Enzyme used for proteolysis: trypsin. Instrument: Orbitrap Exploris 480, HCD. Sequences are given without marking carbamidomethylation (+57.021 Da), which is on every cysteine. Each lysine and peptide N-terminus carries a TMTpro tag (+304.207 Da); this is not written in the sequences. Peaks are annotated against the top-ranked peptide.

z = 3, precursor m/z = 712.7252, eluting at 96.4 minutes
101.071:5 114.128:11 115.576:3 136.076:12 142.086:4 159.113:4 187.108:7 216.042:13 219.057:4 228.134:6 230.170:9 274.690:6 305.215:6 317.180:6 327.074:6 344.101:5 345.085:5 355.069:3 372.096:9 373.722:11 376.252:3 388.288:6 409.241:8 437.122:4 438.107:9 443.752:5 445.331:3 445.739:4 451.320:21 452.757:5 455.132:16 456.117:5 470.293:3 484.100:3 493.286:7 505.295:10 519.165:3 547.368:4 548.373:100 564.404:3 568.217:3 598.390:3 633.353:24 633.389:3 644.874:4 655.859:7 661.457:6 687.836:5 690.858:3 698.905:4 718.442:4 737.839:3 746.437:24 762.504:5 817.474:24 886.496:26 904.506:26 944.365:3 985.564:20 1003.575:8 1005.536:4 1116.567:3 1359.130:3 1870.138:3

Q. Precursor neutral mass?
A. The expression (m/z − 1.00728) × 3 evaluates to 2135.154 Da.

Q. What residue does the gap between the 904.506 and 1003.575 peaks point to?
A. The gap comes to 99.069. The residue that fits is valine (V), residue mass 99.068.

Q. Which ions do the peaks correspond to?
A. 548.373 y2, 886.496 b6-H2O, 904.506 b6, 817.474 b5, 633.353 b3, 746.437 b4, 451.320 y1, 985.564 b7-H2O, 216.042 Y(ph) immonium, 136.076 Y immonium, 505.295 b2, 372.096 internal QY(+79.97), 1003.575 b7, 187.108 internal SV, 274.690 y2++, 327.074 internal Y(+79.97)T-H2O, 661.457 y3, 228.134 internal VQ, 305.215 tag ion, 345.085 internal Y(+79.97)T, 344.101 internal QY(+79.97)-CO, 762.504 y4, 101.071 Q immonium, 159.113 internal SV-CO, 718.442 a4, 1005.536 y5, 376.252 b1, 1116.567 y6-NH3

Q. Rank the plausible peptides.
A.
1) AEQLASVQY(+79.97)TLPK (near certain, 99%)

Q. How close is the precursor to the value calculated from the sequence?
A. Expected m/z 712.7248; deviation +0.6 ppm.